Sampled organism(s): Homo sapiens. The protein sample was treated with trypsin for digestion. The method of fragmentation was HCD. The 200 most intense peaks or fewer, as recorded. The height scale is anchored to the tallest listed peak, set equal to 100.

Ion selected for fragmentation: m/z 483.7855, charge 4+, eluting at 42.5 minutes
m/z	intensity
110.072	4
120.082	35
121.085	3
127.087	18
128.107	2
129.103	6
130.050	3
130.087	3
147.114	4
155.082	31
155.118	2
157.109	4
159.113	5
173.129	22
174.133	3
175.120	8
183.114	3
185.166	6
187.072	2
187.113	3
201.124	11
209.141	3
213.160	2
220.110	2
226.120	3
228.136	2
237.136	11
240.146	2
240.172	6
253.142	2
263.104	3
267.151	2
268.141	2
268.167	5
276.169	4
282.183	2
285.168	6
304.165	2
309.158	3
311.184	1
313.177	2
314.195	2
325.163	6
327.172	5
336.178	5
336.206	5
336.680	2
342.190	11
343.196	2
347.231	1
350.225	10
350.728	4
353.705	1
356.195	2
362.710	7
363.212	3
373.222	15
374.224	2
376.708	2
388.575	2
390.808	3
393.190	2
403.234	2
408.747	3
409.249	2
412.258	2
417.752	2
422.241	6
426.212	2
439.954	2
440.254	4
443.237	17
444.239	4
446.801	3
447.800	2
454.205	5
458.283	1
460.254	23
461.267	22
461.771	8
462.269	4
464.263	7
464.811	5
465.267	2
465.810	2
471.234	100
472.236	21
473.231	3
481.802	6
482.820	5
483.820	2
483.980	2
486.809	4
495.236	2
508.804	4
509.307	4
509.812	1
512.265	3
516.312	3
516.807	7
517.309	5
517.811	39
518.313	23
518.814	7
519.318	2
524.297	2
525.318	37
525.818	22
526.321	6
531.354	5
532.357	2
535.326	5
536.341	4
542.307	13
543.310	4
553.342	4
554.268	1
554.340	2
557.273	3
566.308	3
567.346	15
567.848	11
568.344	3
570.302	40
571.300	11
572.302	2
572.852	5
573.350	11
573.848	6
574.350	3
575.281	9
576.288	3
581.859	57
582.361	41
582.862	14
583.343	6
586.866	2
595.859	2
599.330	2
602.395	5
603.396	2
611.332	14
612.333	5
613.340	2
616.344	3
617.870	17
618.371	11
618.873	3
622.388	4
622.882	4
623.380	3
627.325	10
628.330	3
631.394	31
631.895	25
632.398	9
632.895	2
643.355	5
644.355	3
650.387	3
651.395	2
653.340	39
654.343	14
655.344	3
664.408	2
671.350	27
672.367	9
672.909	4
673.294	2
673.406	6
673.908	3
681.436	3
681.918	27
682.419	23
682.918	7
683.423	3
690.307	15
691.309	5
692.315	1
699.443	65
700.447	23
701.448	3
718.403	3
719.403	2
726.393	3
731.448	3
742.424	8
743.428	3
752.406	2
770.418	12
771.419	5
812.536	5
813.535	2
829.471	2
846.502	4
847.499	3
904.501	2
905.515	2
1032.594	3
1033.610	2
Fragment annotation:
147.114: y1
347.231: y3
481.802: y8 2+
525.318: y9 2+
581.859: y10 2+
631.394: y11 2+
681.918: y12 2+
731.448: y13 2+
285.168: b2
342.190: b3
471.234: b4
570.302: b5
671.350: b6
336.178: b6 2+
770.418: b7
129.103: y1-H2O
130.087: y1-NH3
846.502: y7-NH3
1032.594: y9-NH3
516.312: y9-H2O 2+
516.807: y9-NH3 2+
572.852: y10-H2O 2+
573.350: y10-NH3 2+
622.388: y11-H2O 2+
622.882: y11-NH3 2+
672.909: y12-H2O 2+
673.406: y12-NH3 2+
268.141: b2-NH3
325.163: b3-NH3
454.205: b4-NH3
653.340: b6-H2O
327.172: b6-H2O 2+
752.406: b7-H2O
376.708: b7-H2O 2+
314.195: a3
443.237: a4
542.307: a5
643.355: a6
742.424: a7
173.129: internal VT-CO
183.114: internal VT-H2O
185.166: internal VL-CO
187.072: internal GE
201.124: internal VT
213.160: internal VL
120.082: imm F
121.085: imm F iso1
174.133: internal VT-CO iso1
336.680: b6 2+ iso1
343.196: b3 iso1
444.239: a4 iso1
472.236: b4 iso1
517.309: y9-NH3 2+ iso1
525.818: y9 2+ iso1
526.321: y9 2+ iso2
543.310: a5 iso1
573.848: y10-NH3 2+ iso1
574.350: y10-NH3 2+ iso2
582.361: y10 2+ iso1
582.862: y10 2+ iso2
623.380: y11-NH3 2+ iso1
631.895: y11 2+ iso1
632.398: y11 2+ iso2
632.895: y11 2+ iso3
644.355: a6 iso1
654.343: b6-H2O iso1
655.344: b6-H2O iso2
673.908: y12-NH3 2+ iso1
682.419: y12 2+ iso1
682.918: y12 2+ iso2
683.423: y12 2+ iso3
743.428: a7 iso1
771.419: b7 iso1
847.499: y7-NH3 iso1
Leading candidate: RQGEVTVLSVGRFRVTK (firm, 99%)
Modified residues: none
Molecular formula: C84H146N28O24
Share of listed intensity explained: 54%
Backbone bonds with an ion: 10 of 16
Source protein: RELT-like protein 1 (RELL1, Q8IUW5)
Location: 216-232
Protein's organism: Homo sapiens
Neutral mass: 1931.113 Da